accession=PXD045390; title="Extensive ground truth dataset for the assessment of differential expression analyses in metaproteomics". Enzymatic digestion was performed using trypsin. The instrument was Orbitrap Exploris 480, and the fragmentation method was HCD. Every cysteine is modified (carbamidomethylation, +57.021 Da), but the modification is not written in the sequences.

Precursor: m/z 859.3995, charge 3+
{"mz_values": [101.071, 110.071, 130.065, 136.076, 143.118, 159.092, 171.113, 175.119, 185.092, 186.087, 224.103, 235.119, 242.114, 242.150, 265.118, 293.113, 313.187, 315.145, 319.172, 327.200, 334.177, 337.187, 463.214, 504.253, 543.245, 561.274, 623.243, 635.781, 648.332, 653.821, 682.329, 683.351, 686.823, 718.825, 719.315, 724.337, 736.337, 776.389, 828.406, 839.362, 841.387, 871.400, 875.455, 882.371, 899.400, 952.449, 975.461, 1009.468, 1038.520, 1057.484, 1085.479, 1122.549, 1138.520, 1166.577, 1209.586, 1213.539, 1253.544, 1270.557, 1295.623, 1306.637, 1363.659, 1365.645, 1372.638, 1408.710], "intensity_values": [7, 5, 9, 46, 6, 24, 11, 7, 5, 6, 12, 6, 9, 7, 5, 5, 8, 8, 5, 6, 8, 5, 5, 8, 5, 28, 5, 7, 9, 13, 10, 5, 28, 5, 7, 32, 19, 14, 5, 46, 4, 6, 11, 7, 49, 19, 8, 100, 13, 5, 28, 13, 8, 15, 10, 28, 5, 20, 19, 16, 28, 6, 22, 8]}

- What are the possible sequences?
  {"NAGEHNLYWQGPSLGLDYGGQGSR": "high"}

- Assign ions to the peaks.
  {"1009.468": "y10", "899.400": "b8", "839.362": "y8", "136.076": "immonium Y", "724.337": "y7", "1213.539": "b10", "1363.659": "y14", "561.274": "y6", "1085.479": "b9", "159.092": "immonium W", "1270.557": "b11", "952.449": "y9", "736.337": "b7", "1306.637": "y13", "1122.549": "y11", "653.821": "y13 2+", "224.103": "int. GPS-H2O", "171.113": "int. LG", "1209.586": "y12", "682.329": "y14 2+", "242.114": "int. GPS", "504.253": "y5", "315.145": "int. WQ", "101.071": "immonium Q", "175.119": "y1", "719.315": "b7-NH3", "635.781": "b11 2+", "882.371": "b8-NH3", "186.087": "b2", "143.118": "int. LG-CO", "871.400": "a8", "319.172": "y3", "543.245": "b9 2+", "110.071": "immonium H", "185.092": "int. PS", "718.825": "b13-H2O 2+", "1057.484": "a9"}

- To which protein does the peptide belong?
  Conserved hypothetical exported protein (RL3761, Q1MCS9, Rhizobium johnstonii), residues 100 to 123 (not unique: other genes encoding it, 10).

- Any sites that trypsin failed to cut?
  The peptide contains none.

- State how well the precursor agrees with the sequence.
  Error -2.8 ppm vs. calculated m/z 859.4019.

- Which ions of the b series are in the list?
  b2, b7, b8, b9, b10 and b11.